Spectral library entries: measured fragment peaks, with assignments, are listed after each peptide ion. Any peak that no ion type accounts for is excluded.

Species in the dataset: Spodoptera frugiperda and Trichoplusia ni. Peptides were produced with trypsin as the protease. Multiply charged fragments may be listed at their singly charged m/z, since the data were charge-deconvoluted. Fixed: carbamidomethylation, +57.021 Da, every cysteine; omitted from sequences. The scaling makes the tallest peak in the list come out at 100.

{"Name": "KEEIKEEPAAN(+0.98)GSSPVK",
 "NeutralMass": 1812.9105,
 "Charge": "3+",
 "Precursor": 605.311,
 "m_z": [129.102, 130.086, 141.102, 147.113, 169.097, 169.134, 197.129, 240.134, 241.119, 258.145, 259.092, 343.234, 355.162, 369.177, 370.160, 387.187, 430.268, 472.279, 482.262, 483.248, 500.272, 517.303, 574.320, 672.325, 689.347, 760.383, 831.421, 869.428, 886.452, 928.474, 983.505, 1026.552, 1054.542, 1186.559, 1314.657, 1453.681],
 "rel_int": [100, 23, 21, 32, 21, 9, 9, 30, 6, 10, 13, 36, 5, 7, 6, 10, 10, 7, 6, 8, 17, 7, 36, 5, 54, 50, 23, 7, 17, 51, 5, 7, 7, 6, 8, 6],
 "ion": ["y1-18", "y1-17", "PA-28 internal", "y1", "PA internal", "PV-28 internal", "PV internal", "b2-18", "b2-17", "b2", "EE internal", "y3", "PAAN(+0.98) internal", "b3-18", "b3-17", "b3", "y4", "a4", "b4-18", "b4-17", "b4", "y5", "y6", "y7-17", "y7", "y8", "y9", "b7-17", "b7", "y10", "b8", "a9", "b9", "y12", "y13", "b14-18"]}
Match confidence: 99%